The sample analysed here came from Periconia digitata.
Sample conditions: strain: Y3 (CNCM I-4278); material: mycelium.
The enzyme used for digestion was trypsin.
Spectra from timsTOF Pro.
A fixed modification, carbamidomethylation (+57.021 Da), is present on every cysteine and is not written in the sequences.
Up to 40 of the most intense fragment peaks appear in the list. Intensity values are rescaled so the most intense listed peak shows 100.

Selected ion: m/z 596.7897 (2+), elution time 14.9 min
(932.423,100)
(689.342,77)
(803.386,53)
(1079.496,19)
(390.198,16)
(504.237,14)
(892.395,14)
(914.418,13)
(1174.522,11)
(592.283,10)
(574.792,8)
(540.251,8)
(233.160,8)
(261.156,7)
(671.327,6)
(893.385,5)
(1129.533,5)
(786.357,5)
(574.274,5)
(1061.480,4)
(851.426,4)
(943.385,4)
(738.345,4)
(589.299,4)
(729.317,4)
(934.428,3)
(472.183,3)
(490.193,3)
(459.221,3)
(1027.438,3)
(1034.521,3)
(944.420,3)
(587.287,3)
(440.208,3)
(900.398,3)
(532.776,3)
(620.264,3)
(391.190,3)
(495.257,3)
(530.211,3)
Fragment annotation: 592.283 = y5; 689.342 = y6; 803.386 = y7; 932.423 = y8; 1079.496 = y9; 540.251 = y9 2+; 261.156 = b2; 390.198 = b3; 504.237 = b4; 574.274 = y5-H2O; 671.327 = y6-H2O; 786.357 = y7-NH3; 914.418 = y8-H2O; 1061.480 = y9-H2O; 233.160 = a2
ID: LFENPDQTTK - almost certain
Elemental formula: C52H81N13O19
Precursor error: -10.3 ppm
Intensity explained: 76%
Backbone bonds with an ion: 5 of 9
Specificity: one end was not made by the enzyme
Order taken from the database: D6-K10